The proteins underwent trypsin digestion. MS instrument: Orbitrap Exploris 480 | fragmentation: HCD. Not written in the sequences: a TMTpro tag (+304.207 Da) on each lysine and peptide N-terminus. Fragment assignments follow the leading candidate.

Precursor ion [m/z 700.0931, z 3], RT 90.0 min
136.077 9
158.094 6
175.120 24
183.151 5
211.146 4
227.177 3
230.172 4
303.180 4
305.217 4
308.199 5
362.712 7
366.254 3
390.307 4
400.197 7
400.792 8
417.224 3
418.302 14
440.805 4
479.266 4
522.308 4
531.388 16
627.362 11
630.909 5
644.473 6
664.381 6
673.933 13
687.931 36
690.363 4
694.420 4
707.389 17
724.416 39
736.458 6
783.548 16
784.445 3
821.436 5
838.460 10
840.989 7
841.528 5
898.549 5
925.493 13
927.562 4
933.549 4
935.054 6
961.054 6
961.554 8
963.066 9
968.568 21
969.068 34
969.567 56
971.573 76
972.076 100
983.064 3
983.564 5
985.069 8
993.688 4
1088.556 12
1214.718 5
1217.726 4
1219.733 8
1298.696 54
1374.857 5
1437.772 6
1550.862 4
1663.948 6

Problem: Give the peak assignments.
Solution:
* 175.120 = y1
* 303.180 = y3
* 417.224 = y4
* 627.362 = y6
* 724.416 = y7
* 362.712 = y7^2+
* 838.460 = y8
* 925.493 = y9
* 1088.556 = y10
* 1298.696 = y12
* 784.445 = y14^2+
* 840.989 = y15^2+
* 418.302 = b1
* 531.388 = b2
* 644.473 = b3
* 400.792 = b4^2+
* 630.909 = b8^2+
* 1374.857 = b9
* 687.931 = b9^2+
* 736.458 = b10^2+
* 841.528 = b12^2+
* 898.549 = b13^2+
* 158.094 = y1-NH3
* 400.197 = y4-NH3
* 707.389 = y7-NH3
* 821.436 = y8-NH3
* 1437.772 = y13-NH3
* 1550.862 = y14-NH3
* 1663.948 = y15-NH3
* 783.548 = b4-NH3
* 440.805 = b5-NH3^2+
* 993.688 = b6-NH3
* 390.307 = a1
* 694.420 = p-NH3^3+
* 183.151 = int PL-CO
* 211.146 = int PL
* 227.177 = int LI
* 308.199 = int PPL
* 479.266 = int PPLNG
* 136.077 = immonium Y
* 305.217 = cleaved tag

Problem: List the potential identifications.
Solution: ILIRPLYSNPPLNGAR (confidence 99%)